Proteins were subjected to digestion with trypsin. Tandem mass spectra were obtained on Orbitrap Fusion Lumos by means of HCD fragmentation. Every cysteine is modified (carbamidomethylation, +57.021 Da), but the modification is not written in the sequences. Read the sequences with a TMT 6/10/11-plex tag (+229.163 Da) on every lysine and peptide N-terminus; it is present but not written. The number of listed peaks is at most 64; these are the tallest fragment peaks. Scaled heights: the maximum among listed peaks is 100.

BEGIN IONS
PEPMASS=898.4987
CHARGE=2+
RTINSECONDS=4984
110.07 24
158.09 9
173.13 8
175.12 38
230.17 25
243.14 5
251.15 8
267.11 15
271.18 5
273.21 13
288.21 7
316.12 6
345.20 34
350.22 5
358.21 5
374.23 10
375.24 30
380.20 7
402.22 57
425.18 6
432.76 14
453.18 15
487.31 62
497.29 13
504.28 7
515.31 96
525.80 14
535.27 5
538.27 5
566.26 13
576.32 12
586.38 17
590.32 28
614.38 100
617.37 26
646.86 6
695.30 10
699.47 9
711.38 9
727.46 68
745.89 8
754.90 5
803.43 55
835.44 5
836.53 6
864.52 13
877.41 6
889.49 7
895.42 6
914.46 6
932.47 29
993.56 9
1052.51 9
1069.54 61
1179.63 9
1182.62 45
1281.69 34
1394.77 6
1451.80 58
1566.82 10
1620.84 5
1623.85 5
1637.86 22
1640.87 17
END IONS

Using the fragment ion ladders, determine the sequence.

Precursor at m/z 898.4987 and 2+, hence neutral mass 1794.983 Da.

y ions, from the C-terminus, starting at water plus a proton (19.018):
y1 175.12: +156.10 = R
y2 288.21: +113.09 = L/I
y3 375.24: +87.03 = S
y4 504.28: +129.04 = E
y5 617.37: +113.09 = L/I
y ion 803.43: +186.06 = possibly W, or A + D, or E + G (order not shown)
y ion 932.47: +129.04 = E
y ion 1069.54: +137.07 = H
y ion 1182.62: +113.08 = L/I
y ion 1281.69: +99.07 = V
y ion 1394.77: +113.08 = L/I
y ion 1451.80: +57.03 = G
From the last y ion to the whole peptide (MH+): 344.19 = D with the terminal +229.16

b ladder from the N-terminus, baseline proton = 1.007:
b1 345.20: +344.19 = D with the terminal +229.16
b2 402.22: +57.02 = G
b3 515.31: +113.09 = L/I
b4 614.38: +99.07 = V
b5 727.46: +113.08 = L/I
b6 864.52: +137.06 = H
b7 993.56: +129.04 = E
b ion 1179.63: +186.07 = possibly W, or A + D, or E + G (order not shown)

That gives DGLVLHE(186.07 Da)LESLR; these steps do not settle the rest. Each L may be isoleucine.

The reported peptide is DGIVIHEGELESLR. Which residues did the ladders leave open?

The gap of 186.07 is GE, calculated 186.064.
Calculated mass 1794.968 Da; observed 1794.983 Da.

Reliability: secure
Explained peaks: 175.12 = y1, 288.21 = y2, 375.24 = y3, 504.28 = y4, 617.37 = y5, 803.43 = y7, 932.47 = y8, 1069.54 = y9, 535.27 = y9²⁺, 1182.62 = y10, 1281.69 = y11, 1394.77 = y12, 1451.80 = y13, 345.20 = b1, 402.22 = b2, 515.31 = b3, 614.38 = b4, 727.46 = b5, 864.52 = b6, 993.56 = b7, 497.29 = b7²⁺, 525.80 = b8²⁺, 1179.63 = b9, 590.32 = b9²⁺, 646.86 = b10²⁺, 711.38 = b11²⁺, 754.90 = b12²⁺, 158.09 = y1-NH3, 271.18 = y2-NH3, 358.21 = y3-NH3, 914.46 = y8-H2O, 1052.51 = y9-NH3, 745.89 = b12-H2O²⁺, 374.23 = a2, 487.31 = a3, 586.38 = a4, 699.47 = a5, 836.53 = a6, 889.49 = precursor-H2O²⁺, 243.14 = internal-EL, 251.15 = internal-IH, 267.11 = internal-HE, 316.12 = internal-EGE, 350.22 = internal-VIH, 380.20 = internal-IHE, 453.18 = internal-HEGE, 110.07 = immonium H, 230.17 = cleaved tag